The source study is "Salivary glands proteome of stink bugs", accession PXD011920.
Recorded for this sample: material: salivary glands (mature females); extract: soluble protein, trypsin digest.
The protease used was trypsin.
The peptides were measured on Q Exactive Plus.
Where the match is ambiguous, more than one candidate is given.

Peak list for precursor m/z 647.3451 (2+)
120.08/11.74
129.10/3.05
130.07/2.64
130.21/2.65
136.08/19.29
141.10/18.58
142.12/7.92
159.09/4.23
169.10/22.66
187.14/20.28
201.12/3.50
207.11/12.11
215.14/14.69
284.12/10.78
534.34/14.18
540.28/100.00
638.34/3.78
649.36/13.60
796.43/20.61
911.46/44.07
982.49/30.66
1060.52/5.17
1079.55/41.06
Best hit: LTPADFDVLFR, probability 99%
Modifications: none | Error: -0.6 ppm | Intensity explained: 86% | Bond coverage: 6 of 10 | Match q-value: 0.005 | Residues the ladder does not order: L1-T2, V8-R11
Peak identities: 120.08 is imm F, 141.10 is internal PA-CO, 169.10 is internal PA, 187.14 is a2, 215.14 is b2, 284.12 is internal PAD, 534.34 is y4, 540.28 is y9++, 638.34 is prec-H2O++, 649.36 is y5, 796.43 is y6, 911.46 is y7, 982.49 is y8, 1079.55 is y9